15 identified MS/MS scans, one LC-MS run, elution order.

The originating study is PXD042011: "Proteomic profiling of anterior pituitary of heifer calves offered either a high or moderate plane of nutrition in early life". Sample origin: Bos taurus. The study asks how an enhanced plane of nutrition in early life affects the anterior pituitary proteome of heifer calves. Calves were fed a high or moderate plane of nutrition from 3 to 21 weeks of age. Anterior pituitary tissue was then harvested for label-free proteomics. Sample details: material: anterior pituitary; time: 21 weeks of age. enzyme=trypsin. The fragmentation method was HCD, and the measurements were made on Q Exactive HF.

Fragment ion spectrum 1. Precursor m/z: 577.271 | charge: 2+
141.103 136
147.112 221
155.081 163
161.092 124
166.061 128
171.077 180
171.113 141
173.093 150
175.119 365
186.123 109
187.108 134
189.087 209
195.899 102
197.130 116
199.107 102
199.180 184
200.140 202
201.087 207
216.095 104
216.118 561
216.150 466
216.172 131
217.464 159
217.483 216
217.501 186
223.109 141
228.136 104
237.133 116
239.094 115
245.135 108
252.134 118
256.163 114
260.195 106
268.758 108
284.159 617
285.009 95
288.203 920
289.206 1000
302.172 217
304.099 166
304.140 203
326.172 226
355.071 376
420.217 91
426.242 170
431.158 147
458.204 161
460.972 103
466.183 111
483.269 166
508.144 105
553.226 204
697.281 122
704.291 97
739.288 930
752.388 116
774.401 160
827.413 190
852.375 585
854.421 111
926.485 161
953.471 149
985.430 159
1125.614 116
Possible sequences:
#1 STIIGESMC[+57.0215]R (99%)
Chemical formula: C45H80N14O17S2
Monoisotopic mass: 1152.5267 Da
Matched intensity: 26%
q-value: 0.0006
Labelled peaks:
161.092 a2+
171.077 b2-H2O+
175.119 y1+
189.087 b2+
284.159 b3-H2O+
302.172 b3+
466.183 y3+
553.226 y4+
739.288 y6+
852.375 y7+

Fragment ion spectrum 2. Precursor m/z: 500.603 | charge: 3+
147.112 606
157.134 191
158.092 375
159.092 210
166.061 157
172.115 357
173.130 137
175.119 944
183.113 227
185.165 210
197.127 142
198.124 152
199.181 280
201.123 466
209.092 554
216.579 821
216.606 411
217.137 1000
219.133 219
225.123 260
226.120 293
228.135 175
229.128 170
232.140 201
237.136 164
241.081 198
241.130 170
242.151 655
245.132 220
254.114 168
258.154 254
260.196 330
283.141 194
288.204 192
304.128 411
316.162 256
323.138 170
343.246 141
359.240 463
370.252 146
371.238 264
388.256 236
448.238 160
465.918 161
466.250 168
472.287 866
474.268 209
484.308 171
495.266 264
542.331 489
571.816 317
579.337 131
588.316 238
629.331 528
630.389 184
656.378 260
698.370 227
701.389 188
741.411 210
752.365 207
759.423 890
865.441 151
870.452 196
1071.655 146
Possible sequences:
#1 NKDGRLDLNDLAR (99%)
Chemical formula: C61H106N22O22
Monoisotopic mass: 1498.7852 Da
Matched intensity: 20%
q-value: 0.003
Labelled peaks:
158.092 y1-NH3+
175.119 y1+
226.120 b2-NH3+
229.128 y2-NH3+
359.240 y3+
448.238 b8-NH3++
474.268 y4+
571.816 y10++
588.316 y5+
629.331 y11++
701.389 y6+

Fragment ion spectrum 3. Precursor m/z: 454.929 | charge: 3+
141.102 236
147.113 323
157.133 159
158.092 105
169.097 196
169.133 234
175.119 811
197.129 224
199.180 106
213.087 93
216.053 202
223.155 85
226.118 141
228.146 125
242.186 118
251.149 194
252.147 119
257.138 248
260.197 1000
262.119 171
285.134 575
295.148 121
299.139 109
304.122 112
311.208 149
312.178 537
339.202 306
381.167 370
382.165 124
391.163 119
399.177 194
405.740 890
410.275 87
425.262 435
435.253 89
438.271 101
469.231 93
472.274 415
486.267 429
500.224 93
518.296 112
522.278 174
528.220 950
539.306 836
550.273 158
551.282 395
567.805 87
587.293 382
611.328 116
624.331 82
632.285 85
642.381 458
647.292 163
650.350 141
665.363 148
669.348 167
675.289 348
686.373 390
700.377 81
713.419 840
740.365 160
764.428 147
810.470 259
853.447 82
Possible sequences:
#1 LALHLSEIPNQK (85%)
Chemical formula: C61H103N17O18
Monoisotopic mass: 1361.7667 Da
Matched intensity: 6%
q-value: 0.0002
Labelled peaks:
147.113 y1+
157.133 a2+
486.267 y4+
764.428 b7+
Likely interfering peptide: HFNEFFNLHR/3 at m/z 454.22, with y1+ 175.119, b2+ 285.134, y2+ 312.178, b3+ 399.177, y3+ 425.262, b4+ 528.220, y4+ 539.306, b5+ 675.289, y5+ 686.373

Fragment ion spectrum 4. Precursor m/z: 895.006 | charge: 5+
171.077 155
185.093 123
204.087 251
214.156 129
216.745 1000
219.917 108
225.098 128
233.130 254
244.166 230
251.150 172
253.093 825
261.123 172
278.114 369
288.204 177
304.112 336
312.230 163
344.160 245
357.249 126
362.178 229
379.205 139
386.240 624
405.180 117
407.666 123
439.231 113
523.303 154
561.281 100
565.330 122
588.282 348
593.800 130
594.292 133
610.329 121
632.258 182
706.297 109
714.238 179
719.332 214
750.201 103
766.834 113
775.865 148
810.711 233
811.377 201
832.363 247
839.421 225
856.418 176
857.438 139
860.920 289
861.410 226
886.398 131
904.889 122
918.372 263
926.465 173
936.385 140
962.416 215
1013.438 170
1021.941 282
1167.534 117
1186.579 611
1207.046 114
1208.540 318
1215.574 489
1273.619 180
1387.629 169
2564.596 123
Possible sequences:
#1 QIHMVHKPDDDTDMYNTPYTYNAGLYNSPYSTQSHPAAK (90%)
Chemical formula: C196H284N52O65S2
Monoisotopic mass: 4469.9957 Da
Matched intensity: 35%
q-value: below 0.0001
Labelled peaks:
214.156 a2+
362.178 b3-NH3+
379.205 b3+
386.240 y4+
523.303 y5+
593.800 y11++
610.329 y6+
766.834 b13++
775.865 y14++
810.711 y22+++
832.363 b14++
839.421 y8+
857.438 b7-NH3+
860.920 y16++
904.889 b15-H2O++
926.465 y9+
962.416 b16-NH3++
1186.579 y11+
1207.046 y22-NH3++
1215.574 y22++
1273.619 y12+

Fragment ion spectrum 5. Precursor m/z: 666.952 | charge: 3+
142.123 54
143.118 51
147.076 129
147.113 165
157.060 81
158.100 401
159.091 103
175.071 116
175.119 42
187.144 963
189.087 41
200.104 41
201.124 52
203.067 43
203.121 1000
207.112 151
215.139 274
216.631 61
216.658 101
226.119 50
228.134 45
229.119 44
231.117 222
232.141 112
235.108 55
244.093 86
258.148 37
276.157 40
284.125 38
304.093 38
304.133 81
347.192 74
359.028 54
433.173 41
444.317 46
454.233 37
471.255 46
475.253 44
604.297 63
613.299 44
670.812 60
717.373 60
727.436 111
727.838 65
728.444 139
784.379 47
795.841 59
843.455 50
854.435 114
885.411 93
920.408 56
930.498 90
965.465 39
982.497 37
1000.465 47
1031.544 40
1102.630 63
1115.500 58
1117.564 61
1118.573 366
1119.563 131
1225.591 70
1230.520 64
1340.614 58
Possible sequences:
#1 SSSFSSWDDSSDSYWKK (90%)
Chemical formula: C88H119N21O33
Monoisotopic mass: 1997.8279 Da
Matched intensity: 14%
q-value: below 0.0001
Labelled peaks:
147.076 a2+
147.113 y1+
157.060 b2-H2O+
159.091 W immonium
175.071 b2+
244.093 b3-H2O+
347.192 y5-H2O++
795.841 y13++
1000.465 y8+
1115.500 y9+
1230.520 y10+

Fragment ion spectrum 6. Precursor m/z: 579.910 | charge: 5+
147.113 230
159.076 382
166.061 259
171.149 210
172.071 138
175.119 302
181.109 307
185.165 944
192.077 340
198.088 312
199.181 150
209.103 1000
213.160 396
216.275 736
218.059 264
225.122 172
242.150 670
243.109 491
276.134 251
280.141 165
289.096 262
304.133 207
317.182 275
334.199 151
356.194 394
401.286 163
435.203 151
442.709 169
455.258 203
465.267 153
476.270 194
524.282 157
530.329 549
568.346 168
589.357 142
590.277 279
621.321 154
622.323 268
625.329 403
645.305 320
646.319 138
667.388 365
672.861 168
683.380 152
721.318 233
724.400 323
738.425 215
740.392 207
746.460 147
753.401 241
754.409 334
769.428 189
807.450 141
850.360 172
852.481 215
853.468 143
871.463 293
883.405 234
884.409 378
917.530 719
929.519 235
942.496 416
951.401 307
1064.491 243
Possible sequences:
#1 AHAHLDTGRREPWLLPSQYHEIIR (90%)
Chemical formula: C130H199N41O35
Monoisotopic mass: 2894.5052 Da
Matched intensity: 18%
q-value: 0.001
Labelled peaks:
175.119 y1+
181.109 a2+
209.103 b2+
280.141 b3+
334.199 y5++
401.286 y3+
530.329 y4+
645.305 b6+
667.388 y5+

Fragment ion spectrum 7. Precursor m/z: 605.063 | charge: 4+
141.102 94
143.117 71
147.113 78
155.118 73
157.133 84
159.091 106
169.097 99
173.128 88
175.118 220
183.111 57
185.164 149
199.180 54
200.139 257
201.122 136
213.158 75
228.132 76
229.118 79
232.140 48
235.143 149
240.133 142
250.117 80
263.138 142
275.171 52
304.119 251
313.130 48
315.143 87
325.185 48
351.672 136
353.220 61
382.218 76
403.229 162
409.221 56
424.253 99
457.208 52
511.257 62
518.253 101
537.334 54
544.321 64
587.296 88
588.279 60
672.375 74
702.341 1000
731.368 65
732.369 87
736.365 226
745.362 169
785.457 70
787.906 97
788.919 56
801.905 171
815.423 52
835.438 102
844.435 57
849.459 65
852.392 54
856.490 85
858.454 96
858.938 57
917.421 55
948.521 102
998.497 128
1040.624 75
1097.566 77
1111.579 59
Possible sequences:
#1 SRSEQLTDRSEISLLPSDIDR (90%)
Chemical formula: C99H169N31O39
Monoisotopic mass: 2416.2194 Da
Matched intensity: 35%
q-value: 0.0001
Labelled peaks:
175.118 y1+
351.672 y6++
403.229 y3+
518.253 y4+
702.341 y6+
736.365 b13-H2O++
745.362 b13++
801.905 b14++
815.423 y7+
858.454 b15++
858.938 y15++
917.421 b8+

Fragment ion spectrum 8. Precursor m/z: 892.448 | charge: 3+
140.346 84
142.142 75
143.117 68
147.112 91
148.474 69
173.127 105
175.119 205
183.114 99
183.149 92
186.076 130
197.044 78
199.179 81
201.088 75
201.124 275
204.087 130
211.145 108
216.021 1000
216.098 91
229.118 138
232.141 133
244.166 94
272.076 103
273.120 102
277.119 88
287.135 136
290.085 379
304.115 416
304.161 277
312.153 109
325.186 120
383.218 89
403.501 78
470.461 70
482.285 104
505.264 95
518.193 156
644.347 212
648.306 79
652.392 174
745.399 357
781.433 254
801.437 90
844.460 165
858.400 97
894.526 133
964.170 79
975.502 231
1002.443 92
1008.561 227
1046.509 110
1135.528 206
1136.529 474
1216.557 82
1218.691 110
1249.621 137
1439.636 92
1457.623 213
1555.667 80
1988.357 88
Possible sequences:
#1 EVTSDPSRTPEEEPLNLEGLVAHR (90%)
Chemical formula: C113H183N33O42
Monoisotopic mass: 2674.3198 Da
Matched intensity: 29%
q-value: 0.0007
Labelled peaks:
175.119 y1+
201.124 a2+
229.118 b2+
304.115 internal TSD
312.153 b3-H2O+
325.186 internal PLN
383.218 y3+
482.285 y4+
652.392 y6+
781.433 y7+
894.526 y8+
1008.561 y9+
1218.691 y11+
1439.636 b13-H2O+
1457.623 b13+

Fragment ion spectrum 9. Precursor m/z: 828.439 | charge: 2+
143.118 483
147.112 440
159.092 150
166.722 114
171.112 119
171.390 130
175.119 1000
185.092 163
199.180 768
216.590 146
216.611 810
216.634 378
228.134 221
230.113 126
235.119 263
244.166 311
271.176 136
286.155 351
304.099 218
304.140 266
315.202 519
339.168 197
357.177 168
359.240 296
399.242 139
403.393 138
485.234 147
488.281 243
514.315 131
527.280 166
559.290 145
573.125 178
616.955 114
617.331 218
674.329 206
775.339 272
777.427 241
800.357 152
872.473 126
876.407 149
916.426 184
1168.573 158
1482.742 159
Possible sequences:
#1 [+42.0106]-AATAAGVGRLEEEALR (90%)
Chemical formula: C69H118N22O25
Monoisotopic mass: 1654.8638 Da
Matched intensity: 25%
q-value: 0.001
Labelled peaks:
175.119 y1+
185.092 b2+
228.134 internal AGV
271.176 y2-NH3+
339.168 b4-H2O+
357.177 b4+
359.240 y3+
485.234 b6+
488.281 y4+
617.331 y5+

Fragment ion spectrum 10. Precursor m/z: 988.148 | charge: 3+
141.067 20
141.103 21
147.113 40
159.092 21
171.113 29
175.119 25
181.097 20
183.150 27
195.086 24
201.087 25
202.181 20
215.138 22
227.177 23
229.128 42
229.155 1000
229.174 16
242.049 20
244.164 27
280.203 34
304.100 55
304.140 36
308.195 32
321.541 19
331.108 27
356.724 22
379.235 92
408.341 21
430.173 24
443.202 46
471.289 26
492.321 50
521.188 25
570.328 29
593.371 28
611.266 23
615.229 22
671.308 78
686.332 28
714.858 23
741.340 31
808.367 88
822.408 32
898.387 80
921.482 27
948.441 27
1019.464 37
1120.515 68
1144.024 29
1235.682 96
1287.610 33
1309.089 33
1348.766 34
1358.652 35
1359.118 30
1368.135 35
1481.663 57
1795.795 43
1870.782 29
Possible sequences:
#1 NRGDLDHPNLGEYPGC[+57.0215]PPLAITC[+57.0215]SVPL (90%)
Chemical formula: C128H200N36O41S2
Monoisotopic mass: 2961.4113 Da
Matched intensity: 58%
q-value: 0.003
Labelled peaks:
171.113 internal LG
215.138 internal IT
229.155 y2+
308.195 internal PPL
379.235 internal PPLA
443.202 b4+
492.321 internal PPLAI
671.308 b6+
741.340 b13++
808.367 b7+
898.387 b16++
1019.464 b9+
1309.089 b24-H2O++
1359.118 b25-NH3++
1481.663 b13+
1795.795 b16+

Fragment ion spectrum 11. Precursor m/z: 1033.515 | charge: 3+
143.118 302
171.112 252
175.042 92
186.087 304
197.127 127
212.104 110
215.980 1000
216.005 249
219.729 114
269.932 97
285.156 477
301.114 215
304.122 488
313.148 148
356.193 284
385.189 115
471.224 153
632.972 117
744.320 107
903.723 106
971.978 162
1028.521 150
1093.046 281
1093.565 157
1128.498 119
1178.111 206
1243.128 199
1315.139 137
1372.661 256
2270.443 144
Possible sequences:
#1 AVNADGSEGLELMSPIVTIGREEGLC[+57.0215]QPR (90%)
Chemical formula: C129H216N38O46S2
Monoisotopic mass: 3097.5172 Da
Matched intensity: 39%
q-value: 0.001
Labelled peaks:
143.118 a2+
171.112 b2+
285.156 b3+
301.114 internal NAD
356.193 b4+
471.224 b5+
744.320 b8+
971.978 y17++
1028.521 y18++
1093.046 y19++
1178.111 y21++

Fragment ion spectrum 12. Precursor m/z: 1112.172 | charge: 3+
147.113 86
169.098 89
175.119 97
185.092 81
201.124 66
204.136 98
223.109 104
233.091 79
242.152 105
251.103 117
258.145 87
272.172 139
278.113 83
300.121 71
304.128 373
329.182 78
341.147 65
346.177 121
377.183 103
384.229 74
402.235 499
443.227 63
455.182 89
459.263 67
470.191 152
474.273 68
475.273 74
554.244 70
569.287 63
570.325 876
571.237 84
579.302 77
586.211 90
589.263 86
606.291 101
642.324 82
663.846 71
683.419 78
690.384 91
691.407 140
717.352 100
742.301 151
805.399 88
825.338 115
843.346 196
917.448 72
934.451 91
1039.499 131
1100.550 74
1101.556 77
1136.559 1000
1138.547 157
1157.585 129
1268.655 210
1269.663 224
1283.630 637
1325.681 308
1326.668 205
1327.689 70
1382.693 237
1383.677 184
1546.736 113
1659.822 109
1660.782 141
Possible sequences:
#1 GMHEMGVTPDQETYVNYVFPSFDSIESVR (90%)
Chemical formula: C147H216N36O49S2
Monoisotopic mass: 3333.4958 Da
Matched intensity: 37%
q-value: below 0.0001
Labelled peaks:
175.119 y1+
258.145 internal GVT
341.147 internal PDQ
377.183 internal YVN
470.191 internal PDQE
571.237 internal PDQET
586.211 b5+
642.324 y11++
690.384 y6+
742.301 b7+
805.399 y7+
825.338 b8-H2O+
843.346 b8+
934.451 y8-H2O+
1039.499 y9+
1136.559 y10+
1283.630 y11+
1382.693 y12+
1659.822 y14+

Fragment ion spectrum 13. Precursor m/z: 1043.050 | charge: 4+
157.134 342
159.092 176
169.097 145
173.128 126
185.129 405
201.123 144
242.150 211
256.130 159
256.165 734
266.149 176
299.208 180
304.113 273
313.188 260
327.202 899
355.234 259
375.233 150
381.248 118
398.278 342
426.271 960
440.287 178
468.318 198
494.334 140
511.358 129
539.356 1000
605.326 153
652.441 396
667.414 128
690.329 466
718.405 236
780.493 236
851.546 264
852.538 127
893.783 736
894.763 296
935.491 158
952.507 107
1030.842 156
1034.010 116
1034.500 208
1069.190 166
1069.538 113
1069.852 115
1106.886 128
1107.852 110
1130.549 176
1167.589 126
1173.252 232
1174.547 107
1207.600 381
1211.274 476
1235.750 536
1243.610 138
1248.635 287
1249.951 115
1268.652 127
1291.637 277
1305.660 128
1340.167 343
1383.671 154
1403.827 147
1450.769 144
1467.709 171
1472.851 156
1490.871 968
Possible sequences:
#1 ALAAVLLQALDRPASPPAPGGSQQRPEEETAESLLTETVR (90%)
Chemical formula: C179H298N52O62
Monoisotopic mass: 4168.1764 Da
Matched intensity: 75%
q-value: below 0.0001
Labelled peaks:
157.134 a2+
169.097 internal PA
173.128 internal SL-CO
185.129 b2+
201.123 internal SL
242.150 internal LQ
256.130 internal PAS
256.165 b3+
266.149 internal PPA
299.208 a4+
313.188 internal LQA
327.202 b4+
355.234 internal LLQ
375.233 y3+
398.278 a5+
426.271 b5+
511.358 a6+
539.356 b6+
605.326 y5+
652.441 b7+
718.405 y6+
780.493 b8+
851.546 b9+
893.783 y25+++
1030.842 y29+++
1069.190 y30+++
1106.886 y31+++
1130.549 y20++
1173.252 y33+++
1207.600 y22++
1235.750 b12+
1248.635 y35+++
1291.637 y24++
1340.167 y25++
1383.671 y26++
1403.827 b14+
1467.709 y28++
1472.851 b15-H2O+
1490.871 b15+

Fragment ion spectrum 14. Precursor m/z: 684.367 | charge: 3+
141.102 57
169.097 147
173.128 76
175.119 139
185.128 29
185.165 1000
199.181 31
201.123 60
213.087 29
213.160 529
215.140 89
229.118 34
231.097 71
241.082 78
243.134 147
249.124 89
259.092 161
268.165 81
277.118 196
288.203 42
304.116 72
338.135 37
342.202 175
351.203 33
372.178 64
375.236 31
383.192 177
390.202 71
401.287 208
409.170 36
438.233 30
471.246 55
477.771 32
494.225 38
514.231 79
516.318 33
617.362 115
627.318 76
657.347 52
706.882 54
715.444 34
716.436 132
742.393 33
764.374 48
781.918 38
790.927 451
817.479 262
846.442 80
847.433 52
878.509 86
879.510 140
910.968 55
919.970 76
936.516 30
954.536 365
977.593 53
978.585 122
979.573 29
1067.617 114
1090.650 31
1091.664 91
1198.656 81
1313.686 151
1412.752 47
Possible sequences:
#1 VLEEPAVDMLHTVTDIIR (99%)
Chemical formula: C90H151N23O29S
Monoisotopic mass: 2050.0769 Da
Matched intensity: 80%
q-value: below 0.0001
Labelled peaks:
141.102 internal PA-CO
169.097 internal PA
173.128 internal TV-CO
175.119 y1+
185.165 a2+
201.123 internal TV
213.160 b2+
215.140 internal LE-CO
229.118 internal DI
231.097 internal EE-CO
241.082 internal EE-H2O
243.134 internal LE
259.092 internal EE
268.165 internal PAV
288.203 y2+
342.202 b3+
372.178 internal LEE
383.192 internal PAVD
401.287 y3+
471.246 b4+
477.771 y8++
514.231 internal PAVDM
516.318 y4+
617.362 y5+
627.318 internal PAVDML
657.347 y11++
706.882 y12++
716.436 y6+
742.393 y13++
781.918 y14-H2O++
790.927 y14++
817.479 y7+
846.442 y15-H2O++
910.968 y16-H2O++
919.970 y16++
954.536 y8+
1067.617 y9+
1198.656 y10+
1313.686 y11+
1412.752 y12+
Likely interfering peptide: FEIVYNLLSLR/2 at m/z 683.89, with b2+ 277.118, y3+ 375.236, b3+ 390.202, y6+ 715.444, y7+ 878.509

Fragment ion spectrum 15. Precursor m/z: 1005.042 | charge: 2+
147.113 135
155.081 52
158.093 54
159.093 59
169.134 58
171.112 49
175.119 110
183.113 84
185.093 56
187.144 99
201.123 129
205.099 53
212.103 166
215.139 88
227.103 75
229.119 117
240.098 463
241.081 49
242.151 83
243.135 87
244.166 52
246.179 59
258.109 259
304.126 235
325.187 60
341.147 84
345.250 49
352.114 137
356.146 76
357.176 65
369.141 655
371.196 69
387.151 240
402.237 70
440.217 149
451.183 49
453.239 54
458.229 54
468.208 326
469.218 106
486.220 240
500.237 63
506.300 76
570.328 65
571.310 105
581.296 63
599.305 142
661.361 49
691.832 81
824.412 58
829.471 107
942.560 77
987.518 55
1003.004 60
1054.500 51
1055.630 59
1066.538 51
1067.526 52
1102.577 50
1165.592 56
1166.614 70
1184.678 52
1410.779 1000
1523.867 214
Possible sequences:
#1 EQEVLPEEILNQLEVVK (99%)
Chemical formula: C89H149N21O31
Monoisotopic mass: 2008.0728 Da
Matched intensity: 64%
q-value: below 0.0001
Labelled peaks:
147.113 y1+
201.123 internal EV-CO
215.139 internal EI-CO
227.103 internal PE
229.119 internal EV
240.098 b2-H2O+
241.081 b2-NH3+
242.151 internal QL
243.135 internal EI
246.179 y2+
258.109 b2+
345.250 y3+
356.146 internal PEE
357.176 internal QEV
369.141 b3-H2O+
387.151 b3+
468.208 b4-H2O+
486.220 b4+
571.310 a5+
581.296 b5-H2O+
599.305 b5+
829.471 y7+
942.560 y8+
1067.526 b9+
1184.678 y10+
1410.779 y12+
1523.867 y13+